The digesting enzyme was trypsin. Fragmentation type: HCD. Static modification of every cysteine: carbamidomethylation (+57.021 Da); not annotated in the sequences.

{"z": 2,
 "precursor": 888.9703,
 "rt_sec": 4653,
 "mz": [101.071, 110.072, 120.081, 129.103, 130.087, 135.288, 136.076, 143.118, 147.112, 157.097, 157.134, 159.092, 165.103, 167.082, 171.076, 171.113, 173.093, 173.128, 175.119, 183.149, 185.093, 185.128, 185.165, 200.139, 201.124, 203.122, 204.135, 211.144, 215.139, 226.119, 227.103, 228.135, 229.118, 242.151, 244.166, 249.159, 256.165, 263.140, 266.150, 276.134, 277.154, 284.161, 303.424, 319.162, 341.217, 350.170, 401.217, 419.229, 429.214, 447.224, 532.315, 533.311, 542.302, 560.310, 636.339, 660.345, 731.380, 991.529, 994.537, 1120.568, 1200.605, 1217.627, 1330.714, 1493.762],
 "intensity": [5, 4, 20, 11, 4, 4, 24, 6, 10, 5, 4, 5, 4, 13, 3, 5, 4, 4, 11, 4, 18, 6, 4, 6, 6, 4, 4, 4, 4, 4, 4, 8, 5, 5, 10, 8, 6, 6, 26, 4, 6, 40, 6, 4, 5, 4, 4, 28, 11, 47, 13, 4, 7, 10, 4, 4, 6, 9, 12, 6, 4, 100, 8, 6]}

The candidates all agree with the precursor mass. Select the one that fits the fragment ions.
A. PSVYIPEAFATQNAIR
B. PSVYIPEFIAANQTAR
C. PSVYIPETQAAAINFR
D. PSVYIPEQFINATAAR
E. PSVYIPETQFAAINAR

B = PSVYIPEFIAANQTAR. Count the b and y ions that match: 10 for A, 12 for B, 10 for C, 10 for D and 10 for E.

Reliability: high, 99%
Ions assigned: 101.071 is immonium Q, 120.081 is immonium F, 136.076 is immonium Y, 157.097 is a2, 157.134 is internal IA-CO, 167.082 is b2-H2O, 173.093 is internal TA, 175.119 is y1, 183.149 is internal IP-CO, 185.093 is b2, 185.128 is internal IA, 211.144 is internal IP, 227.103 is internal PE, 249.159 is internal YI-CO, 256.165 is a3, 263.140 is internal VY, 266.150 is b3-H2O, 277.154 is internal YI, 284.161 is b3, 350.170 is internal SVY, 419.229 is a4, 429.214 is b4-H2O, 447.224 is b4, 532.315 is a5, 542.302 is b5-H2O, 560.310 is b5, 660.345 is y6, 731.380 is y7, 991.529 is y9, 1120.568 is y10, 1200.605 is y11-NH3, 1217.627 is y11, 1330.714 is y12, 1493.762 is y13